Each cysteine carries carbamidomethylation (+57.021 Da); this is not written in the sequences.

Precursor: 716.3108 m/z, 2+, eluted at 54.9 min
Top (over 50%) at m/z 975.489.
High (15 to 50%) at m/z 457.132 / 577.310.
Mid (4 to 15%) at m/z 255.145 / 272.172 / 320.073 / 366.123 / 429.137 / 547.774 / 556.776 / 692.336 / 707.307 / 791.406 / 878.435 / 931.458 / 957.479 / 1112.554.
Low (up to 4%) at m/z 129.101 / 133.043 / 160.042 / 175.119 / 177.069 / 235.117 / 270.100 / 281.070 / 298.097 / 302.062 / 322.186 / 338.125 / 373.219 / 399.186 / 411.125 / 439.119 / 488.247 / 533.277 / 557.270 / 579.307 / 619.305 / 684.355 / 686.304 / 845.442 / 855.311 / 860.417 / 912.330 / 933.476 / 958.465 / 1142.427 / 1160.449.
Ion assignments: 175.119 y1, 272.172 y2, 373.219 y3, 577.310 y5, 692.336 y6, 791.406 y7, 878.435 y8, 975.489 y9, 488.247 y9++, 1112.554 y10, 556.776 y10++, 160.042 b1, 320.073 b2, 457.132 b3, 855.311 b7, 912.330 b8, 1160.449 b10, 255.145 y2-NH3, 860.417 y8-H2O, 957.479 y9-H2O, 958.465 y9-NH3, 547.774 y10-H2O++, 302.062 b2-H2O, 439.119 b3-H2O, 429.137 a3, 707.307 prec-H2O++, 235.117 int. HP, 270.100 int. CH-CO, 298.097 int. CH, 399.186 int. PSVD, 133.043 imm C(cam)
Proposed peptide: (fo)-MCHPSVDGFTPR (very likely)
Mods: formylation on the N-terminus
Elemental formula: C60H90N18O19S2
Calculated mass: 1430.6071 Da
Share of listed intensity explained: 86%
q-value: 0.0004
Order not shown by the fragments: none

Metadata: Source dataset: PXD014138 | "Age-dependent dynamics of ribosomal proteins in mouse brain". Taxon: Mus musculus. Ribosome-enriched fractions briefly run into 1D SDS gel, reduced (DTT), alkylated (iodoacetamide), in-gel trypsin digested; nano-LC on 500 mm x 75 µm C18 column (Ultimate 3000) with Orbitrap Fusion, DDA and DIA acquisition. Conditions of this sample: strain: CD-1 IGS. Enzyme: trypsin. Measurements were performed with Orbitrap Fusion as the instrument.